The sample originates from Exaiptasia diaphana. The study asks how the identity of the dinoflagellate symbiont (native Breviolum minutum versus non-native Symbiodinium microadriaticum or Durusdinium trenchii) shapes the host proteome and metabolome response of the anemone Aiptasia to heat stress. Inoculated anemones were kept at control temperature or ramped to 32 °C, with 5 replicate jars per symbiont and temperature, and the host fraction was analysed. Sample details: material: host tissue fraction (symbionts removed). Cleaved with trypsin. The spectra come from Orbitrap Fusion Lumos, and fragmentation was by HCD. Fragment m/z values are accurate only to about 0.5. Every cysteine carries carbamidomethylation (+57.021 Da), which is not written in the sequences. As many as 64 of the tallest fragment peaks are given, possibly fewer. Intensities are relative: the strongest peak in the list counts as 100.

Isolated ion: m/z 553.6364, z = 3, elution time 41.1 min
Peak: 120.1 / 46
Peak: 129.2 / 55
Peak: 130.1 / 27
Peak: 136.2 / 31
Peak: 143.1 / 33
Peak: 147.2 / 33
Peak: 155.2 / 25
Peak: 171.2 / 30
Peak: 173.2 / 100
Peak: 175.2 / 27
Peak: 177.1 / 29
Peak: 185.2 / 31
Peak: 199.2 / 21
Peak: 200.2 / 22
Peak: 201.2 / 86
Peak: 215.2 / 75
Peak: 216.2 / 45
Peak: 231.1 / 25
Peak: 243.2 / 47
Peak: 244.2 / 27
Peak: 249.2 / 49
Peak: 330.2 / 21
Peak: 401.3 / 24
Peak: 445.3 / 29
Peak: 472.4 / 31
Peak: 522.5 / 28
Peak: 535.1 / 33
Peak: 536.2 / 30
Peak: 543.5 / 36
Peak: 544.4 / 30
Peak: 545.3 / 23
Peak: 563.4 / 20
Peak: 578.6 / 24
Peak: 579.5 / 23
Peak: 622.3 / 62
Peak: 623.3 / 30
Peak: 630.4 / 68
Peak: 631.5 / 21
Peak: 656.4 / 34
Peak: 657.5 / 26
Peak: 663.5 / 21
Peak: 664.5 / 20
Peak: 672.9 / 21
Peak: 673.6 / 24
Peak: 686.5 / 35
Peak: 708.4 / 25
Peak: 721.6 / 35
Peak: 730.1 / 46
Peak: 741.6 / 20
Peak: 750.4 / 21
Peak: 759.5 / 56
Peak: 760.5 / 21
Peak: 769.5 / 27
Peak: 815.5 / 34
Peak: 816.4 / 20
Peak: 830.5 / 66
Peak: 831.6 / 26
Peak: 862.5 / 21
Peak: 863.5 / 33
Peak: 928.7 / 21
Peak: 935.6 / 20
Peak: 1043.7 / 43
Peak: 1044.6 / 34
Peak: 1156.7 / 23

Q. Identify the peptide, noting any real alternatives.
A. AENTSLDIELQGLKK, probability 99%

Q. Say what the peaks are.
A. 129.2 = y1-H2O, 147.2 = y1, 173.2 = a2, 201.2 = b2, 445.3 = y4, 522.5 = y9++, 622.3 = y11++, 672.9 = y12++, 686.5 = y6, 730.1 = y13++, 815.5 = y7, 816.4 = y7 M+1, 928.7 = y8, 1043.7 = y9, 1044.6 = y9 M+1, 1156.7 = y10